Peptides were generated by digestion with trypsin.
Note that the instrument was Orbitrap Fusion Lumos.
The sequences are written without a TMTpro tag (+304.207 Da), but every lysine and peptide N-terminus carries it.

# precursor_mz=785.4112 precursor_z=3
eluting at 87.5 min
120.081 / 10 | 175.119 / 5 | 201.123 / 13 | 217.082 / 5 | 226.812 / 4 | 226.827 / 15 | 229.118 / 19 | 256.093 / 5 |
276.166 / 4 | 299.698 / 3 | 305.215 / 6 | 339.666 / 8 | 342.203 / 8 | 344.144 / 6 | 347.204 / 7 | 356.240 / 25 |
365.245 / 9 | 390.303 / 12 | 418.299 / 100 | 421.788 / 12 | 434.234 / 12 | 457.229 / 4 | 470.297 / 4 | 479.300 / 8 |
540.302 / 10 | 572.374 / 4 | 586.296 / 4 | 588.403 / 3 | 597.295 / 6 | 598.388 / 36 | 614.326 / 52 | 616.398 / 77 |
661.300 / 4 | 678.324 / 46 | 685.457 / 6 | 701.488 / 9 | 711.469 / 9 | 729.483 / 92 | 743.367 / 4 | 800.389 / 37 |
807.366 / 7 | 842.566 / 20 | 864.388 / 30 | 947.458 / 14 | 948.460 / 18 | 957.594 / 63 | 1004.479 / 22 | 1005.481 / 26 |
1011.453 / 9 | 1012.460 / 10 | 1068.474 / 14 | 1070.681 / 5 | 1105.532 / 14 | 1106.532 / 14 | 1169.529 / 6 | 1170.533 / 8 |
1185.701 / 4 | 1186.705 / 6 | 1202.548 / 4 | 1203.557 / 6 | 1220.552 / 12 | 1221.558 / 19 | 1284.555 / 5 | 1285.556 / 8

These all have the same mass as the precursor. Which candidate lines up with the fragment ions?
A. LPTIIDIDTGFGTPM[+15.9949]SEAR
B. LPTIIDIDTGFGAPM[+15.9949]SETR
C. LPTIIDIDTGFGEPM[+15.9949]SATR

Answer C: LPTIIDIDTGFGEPM[+15.9949]SATR.

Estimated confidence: 99%
Peak identities:
- 418.299: b1
- 729.483: b4
- 616.398: b3
- 957.594: b6
- 614.326: y6-CH4SO
- 678.324: y6
- 800.389: y8-CH4SO
- 598.388: b3-H2O
- 864.388: y8
- 1005.481: y10-CH4SO+i
- 1004.479: y10-CH4SO
- 842.566: b5
- 229.118: int. ID
- 1106.532: y11-CH4SO+i
- 1105.532: y11-CH4SO
- 947.458: y9-CH4SO
- 1068.474: y10
- 201.123: int. ID-CO
- 1220.552: y12-CH4SO
- 390.303: a1
- 434.234: y4
- 1012.460: y9+i
- 120.081: immonium F
- 540.302: int. PTIID
- 701.488: a4
- 1011.453: y9
- 711.469: b4-H2O
- 342.203: int. IID
- 339.666: y6^2
- 1170.533: y11+i
- 1285.556: y12+i
- 347.204: y3
- 807.366: y7
- 305.215: intact tag
- 1169.529: y11
- 1186.705: b8+i
- 344.144: int. DID
- 1284.555: y12
- 175.119: y1
- 217.082: int. DT
- 1070.681: b7
- 743.367: y7-CH4SO
- 457.229: int. IDID
- 1185.701: b8
- 276.166: y2
- 661.300: y6-NH3
- 588.403: a3